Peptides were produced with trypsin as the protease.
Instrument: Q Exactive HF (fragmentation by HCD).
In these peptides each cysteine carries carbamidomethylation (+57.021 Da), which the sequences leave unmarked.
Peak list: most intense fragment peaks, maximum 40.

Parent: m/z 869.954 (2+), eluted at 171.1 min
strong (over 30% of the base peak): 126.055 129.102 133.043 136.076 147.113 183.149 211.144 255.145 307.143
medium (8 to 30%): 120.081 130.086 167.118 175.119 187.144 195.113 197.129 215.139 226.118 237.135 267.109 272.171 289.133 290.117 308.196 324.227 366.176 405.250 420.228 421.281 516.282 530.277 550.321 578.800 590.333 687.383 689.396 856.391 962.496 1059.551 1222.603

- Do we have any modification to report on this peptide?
  No.

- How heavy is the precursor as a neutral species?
  Computed: 1737.893 Da. Method: (m/z − 1.00728) × 2.

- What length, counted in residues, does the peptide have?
  The peptide has 15 residues.

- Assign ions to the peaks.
  147.113: y1; 307.143: y2; 420.228: y3; 856.391: y7; 195.113: b2; 405.250: b4; 578.800: b11^2; 129.102: y1-H2O; 130.086: y1-NH3; 289.133: y2-H2O; 290.117: y2-NH3; 167.118: a2; 308.196: int(PPL); 324.227: int(PLI); 366.176: int(EHV); 421.281: int(PPLI); 550.321: int(PPLIE); 590.333: int(PLIEH); 687.383: int(PPLIEH); 689.396: int(PLIEHV); 133.043: C(cam) immonium; 136.076: Y immonium

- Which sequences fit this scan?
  {"PPPLIEHVSGEYLCK": "near certain"}

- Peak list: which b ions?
  b2, b4 and b11.

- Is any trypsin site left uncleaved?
  Count: 0.